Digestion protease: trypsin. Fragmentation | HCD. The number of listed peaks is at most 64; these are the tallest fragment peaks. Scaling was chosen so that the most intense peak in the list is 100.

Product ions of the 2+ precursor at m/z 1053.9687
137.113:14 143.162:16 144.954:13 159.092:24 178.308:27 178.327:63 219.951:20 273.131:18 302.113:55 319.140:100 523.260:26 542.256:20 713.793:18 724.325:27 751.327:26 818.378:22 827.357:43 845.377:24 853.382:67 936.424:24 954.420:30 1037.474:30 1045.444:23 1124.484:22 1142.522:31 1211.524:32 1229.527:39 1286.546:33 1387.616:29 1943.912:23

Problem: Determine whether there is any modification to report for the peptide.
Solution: None.

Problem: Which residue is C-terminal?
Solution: Tryptophan [W].

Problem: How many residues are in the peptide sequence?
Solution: 21 residues in total.

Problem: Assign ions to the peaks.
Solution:
y2+ +NW 319.140
b5+ 523.260
b7+ +SN 724.325
b8+ +E 853.382
b9+ +T 954.420
b11+ +TS 1142.522
b12+ +S 1229.527
b13+ +G 1286.546
b14+ +T 1387.616
b16++ +GG 751.327
b18++ +TS 845.377
y2-NH3+ 302.113
b9-H2O+ 936.424
b10-H2O+ 1037.474
b11-H2O+ 1124.484
b12-H2O+ 1211.524
parent-NH3++ 1045.444
W immonium 159.092

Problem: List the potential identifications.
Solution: LASHNSNETTSSGTGGTSVNW
Estimated confidence: 0.99